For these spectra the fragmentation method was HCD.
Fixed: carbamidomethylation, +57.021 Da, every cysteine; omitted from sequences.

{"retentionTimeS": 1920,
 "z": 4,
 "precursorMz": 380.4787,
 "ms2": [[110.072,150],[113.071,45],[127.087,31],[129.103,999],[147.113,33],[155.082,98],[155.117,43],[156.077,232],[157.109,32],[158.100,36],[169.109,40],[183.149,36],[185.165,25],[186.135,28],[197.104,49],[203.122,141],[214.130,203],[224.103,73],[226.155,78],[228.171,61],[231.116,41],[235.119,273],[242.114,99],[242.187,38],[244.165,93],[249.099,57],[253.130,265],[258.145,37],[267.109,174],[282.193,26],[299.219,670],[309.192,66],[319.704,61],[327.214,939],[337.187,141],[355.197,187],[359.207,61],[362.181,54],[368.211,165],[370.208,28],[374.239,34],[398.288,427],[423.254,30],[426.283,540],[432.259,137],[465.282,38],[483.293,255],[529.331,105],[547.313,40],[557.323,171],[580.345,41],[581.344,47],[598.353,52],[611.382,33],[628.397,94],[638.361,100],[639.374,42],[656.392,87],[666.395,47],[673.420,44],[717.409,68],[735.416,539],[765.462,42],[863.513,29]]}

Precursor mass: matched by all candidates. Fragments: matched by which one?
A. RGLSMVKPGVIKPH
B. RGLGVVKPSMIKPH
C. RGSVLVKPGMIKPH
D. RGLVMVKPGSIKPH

D

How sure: 0.99
Fragment annotation: {"y1": 156.077, "y2": 253.130, "y5": 581.344, "y6": 638.361, "y7": 735.416, "y7²⁺": 368.211, "y8": 863.513, "y8²⁺": 432.259, "y10²⁺": 547.313, "b2": 214.130, "b3": 327.214, "b4": 426.283, "b5": 557.323, "b6": 656.392, "y2-H2O": 235.119, "y7-H2O": 717.409, "y7-H2O²⁺": 359.207, "y8-H2O²⁺": 423.254, "b2-NH3": 197.104, "a2": 186.135, "a3": 299.219, "a4": 398.288, "a5": 529.331, "a6": 628.397, "PG-CO internal": 127.087, "PG internal": 155.082, "VM-CO internal": 203.122, "PGS-H2O internal": 224.103, "KP internal": 226.155, "VK internal": 228.171, "VM internal": 231.116, "PGS internal": 242.114, "IK internal": 242.187, "GSI internal": 258.145, "PGSI internal": 355.197, "KPGS internal": 370.208, "PGSIK internal": 483.293, "PGSIKP internal": 580.345, "immonium H": 110.072}